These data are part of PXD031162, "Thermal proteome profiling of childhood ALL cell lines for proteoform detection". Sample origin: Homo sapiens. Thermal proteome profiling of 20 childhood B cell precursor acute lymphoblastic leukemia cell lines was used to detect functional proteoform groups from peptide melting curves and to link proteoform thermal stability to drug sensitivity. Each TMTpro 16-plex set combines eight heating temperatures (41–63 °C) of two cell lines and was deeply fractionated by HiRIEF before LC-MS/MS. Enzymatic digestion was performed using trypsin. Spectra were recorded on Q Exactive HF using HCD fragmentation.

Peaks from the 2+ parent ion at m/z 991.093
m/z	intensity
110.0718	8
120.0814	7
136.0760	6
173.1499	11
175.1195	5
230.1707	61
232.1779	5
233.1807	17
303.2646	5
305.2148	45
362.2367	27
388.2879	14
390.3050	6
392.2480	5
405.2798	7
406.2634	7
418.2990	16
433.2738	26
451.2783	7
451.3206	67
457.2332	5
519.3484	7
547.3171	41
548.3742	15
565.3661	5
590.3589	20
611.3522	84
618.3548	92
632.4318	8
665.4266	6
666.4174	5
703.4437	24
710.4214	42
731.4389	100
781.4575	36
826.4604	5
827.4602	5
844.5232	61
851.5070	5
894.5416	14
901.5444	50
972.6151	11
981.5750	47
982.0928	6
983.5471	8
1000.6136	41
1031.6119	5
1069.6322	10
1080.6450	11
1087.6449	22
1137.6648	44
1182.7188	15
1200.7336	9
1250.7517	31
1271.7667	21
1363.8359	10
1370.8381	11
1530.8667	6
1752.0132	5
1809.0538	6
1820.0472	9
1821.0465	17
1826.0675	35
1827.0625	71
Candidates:
* [+304.2071]-GANAILGVSLAVC[+57.0215]K[+304.2071] | 99%
PTMs: a TMTpro tag on the N-terminus, carbamidomethylation on C13 and a TMTpro tag on K14; Share of listed intensity explained: 72%; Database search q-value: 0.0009; Neutral mass: 1980.171 Da
Fragment ions: 305.21 -> intact tag, 362.24 -> b1, 405.28 -> a2, 433.27 -> b2, 451.32 -> y1, 547.32 -> b3, 590.36 -> a4, 611.35 -> y2, 618.35 -> b4, 703.44 -> a5, 710.42 -> y3, 731.44 -> b5, 781.46 -> y4, 844.52 -> b6, 894.54 -> y5, 901.54 -> b7, 972.62 -> a8, 981.58 -> y6, 982.09 -> prec-H2O^2, 1000.61 -> b8, 1069.63 -> b9-H2O, 1080.65 -> y7, 1087.64 -> b9, 1137.66 -> y8, 1182.72 -> b10-H2O, 1200.73 -> b10, 1250.75 -> y9, 1271.77 -> b11, 1363.84 -> y10, 1370.84 -> b12, 1530.87 -> b13